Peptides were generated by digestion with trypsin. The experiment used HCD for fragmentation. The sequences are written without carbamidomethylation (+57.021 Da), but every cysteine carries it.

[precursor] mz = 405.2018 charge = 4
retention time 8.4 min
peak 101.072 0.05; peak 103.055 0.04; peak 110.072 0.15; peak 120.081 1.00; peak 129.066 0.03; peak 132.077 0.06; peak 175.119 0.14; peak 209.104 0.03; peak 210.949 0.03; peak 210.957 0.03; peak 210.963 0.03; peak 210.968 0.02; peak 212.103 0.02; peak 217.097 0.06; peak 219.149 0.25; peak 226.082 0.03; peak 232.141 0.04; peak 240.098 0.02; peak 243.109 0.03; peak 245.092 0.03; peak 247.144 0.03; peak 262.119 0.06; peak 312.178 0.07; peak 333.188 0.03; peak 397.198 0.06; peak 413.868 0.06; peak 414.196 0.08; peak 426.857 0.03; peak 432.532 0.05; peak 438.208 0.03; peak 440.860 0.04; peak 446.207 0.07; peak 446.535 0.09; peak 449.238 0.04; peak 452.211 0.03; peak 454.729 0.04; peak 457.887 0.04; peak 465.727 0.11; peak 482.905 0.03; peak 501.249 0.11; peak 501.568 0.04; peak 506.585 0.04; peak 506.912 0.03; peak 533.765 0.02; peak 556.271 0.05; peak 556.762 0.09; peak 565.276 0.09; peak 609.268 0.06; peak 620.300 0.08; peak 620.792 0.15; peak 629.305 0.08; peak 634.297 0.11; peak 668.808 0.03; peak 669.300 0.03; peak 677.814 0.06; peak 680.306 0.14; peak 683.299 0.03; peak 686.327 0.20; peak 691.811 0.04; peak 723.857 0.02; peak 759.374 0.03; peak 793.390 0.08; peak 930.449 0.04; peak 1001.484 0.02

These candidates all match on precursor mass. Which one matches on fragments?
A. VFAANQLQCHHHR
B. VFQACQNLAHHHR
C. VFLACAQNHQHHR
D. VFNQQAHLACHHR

Answer: D

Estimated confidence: 99%
Assignments: {"175.12": "y1", "312.18": "y2", "449.24": "y3", "609.27": "y4", "680.31": "y5", "793.39": "y6", "397.20": "y6²⁺", "930.45": "y7", "465.73": "y7²⁺", "1001.48": "y8", "501.25": "y8²⁺", "565.28": "y9²⁺", "629.31": "y10²⁺", "686.33": "y11²⁺", "457.89": "y11³⁺", "506.91": "y12³⁺", "247.14": "b2", "556.76": "y9-NH3²⁺", "620.79": "y10-NH3²⁺", "677.81": "y11-NH3²⁺", "219.15": "a2", "209.10": "internal AH", "243.11": "internal NQ", "262.12": "internal FN", "101.07": "Imm-Q", "110.07": "Imm-H", "120.08": "Imm-F"}